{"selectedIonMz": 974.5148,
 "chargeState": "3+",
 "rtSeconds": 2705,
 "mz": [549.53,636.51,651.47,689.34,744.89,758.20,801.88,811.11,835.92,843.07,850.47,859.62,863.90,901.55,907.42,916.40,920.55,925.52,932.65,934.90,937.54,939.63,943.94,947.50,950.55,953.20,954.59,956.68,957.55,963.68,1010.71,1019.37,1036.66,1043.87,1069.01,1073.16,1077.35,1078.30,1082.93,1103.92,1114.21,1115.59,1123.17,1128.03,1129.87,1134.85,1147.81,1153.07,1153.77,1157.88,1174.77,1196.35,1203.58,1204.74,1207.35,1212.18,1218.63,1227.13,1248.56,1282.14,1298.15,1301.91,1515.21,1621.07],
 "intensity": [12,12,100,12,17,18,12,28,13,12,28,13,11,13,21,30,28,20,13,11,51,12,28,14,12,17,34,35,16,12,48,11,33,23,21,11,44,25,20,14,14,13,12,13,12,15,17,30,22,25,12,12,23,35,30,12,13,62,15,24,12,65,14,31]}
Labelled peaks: y5 636.51 | y12^2 651.47 | b15^2 811.11 | y7 850.47 | b16^2 859.62 | y8-17 920.55 | y8 937.54 | y17^2 939.63 | b18^2 943.94 | y9 1036.66 | b22-18^2 1134.85 | y11 1204.74 | y12 1301.91 | b15 1621.07
Putative peptide: KVIGFGQNVTNFVDTPPAVSTINFEAR
Estimated confidence: highly likely, 90%
Modified residues: none
Formula: C132H205N35O40
Calculated mass: 2920.5083 Da
Precursor mass error: +4.9 ppm
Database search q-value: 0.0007
Protein's organism: Mesomycoplasma hyopneumoniae
Precursor neutral mass: 2920.523 Da

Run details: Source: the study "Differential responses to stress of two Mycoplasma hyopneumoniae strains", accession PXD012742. Species in the dataset: Mesomycoplasma hyopneumoniae J and Mesomycoplasma hyopneumoniae 7448. Recorded for this sample: strain: 7448; treatment: control (no stress). The peptides result from digestion with trypsin. Instrument = LTQ Orbitrap Elite; fragmentation = CID. MS2 resolution: low (0.5 m/z tolerance).